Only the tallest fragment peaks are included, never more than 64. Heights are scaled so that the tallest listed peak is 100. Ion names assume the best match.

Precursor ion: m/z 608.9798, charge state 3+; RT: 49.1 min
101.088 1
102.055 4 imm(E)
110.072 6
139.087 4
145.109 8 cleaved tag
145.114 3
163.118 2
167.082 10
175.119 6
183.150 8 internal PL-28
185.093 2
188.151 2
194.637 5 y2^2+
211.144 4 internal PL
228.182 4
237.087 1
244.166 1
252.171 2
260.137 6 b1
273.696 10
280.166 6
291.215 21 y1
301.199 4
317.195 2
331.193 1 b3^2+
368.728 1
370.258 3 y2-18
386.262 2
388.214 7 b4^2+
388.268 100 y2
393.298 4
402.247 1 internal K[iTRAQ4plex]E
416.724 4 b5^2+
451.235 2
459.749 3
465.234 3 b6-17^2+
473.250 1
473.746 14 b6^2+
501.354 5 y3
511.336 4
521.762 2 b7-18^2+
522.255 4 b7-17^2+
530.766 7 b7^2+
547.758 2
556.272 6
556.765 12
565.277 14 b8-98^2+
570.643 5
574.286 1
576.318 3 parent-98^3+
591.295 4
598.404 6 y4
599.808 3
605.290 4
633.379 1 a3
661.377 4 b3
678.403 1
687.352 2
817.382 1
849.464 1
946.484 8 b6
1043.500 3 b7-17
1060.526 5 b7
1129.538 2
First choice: [iTRAQ4plex]-DK[iTRAQ4plex]ENGNNS[Phospho]PLPK[iTRAQ4plex]
Conf.: firm
PTMs: an iTRAQ 4-plex tag on the N-terminus, an iTRAQ 4-plex tag on K2, phosphorylation on S8 and an iTRAQ 4-plex tag on K12
Precursor error: +1.7 ppm
Intensity explained: 66%
Backbone bonds with an ion: 10 of 11
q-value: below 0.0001
Protein: Protein FAM117B (Fam117b, Q3U3E2)
Location: 437-448
Order taken from the database: K2-E3

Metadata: Sample species: Mus musculus. Sample details: material: primary astrocytes; extract: singly phosphorylated peptides; fraction: 2. Peptides were produced with trypsin as the protease. Run on Q Exactive.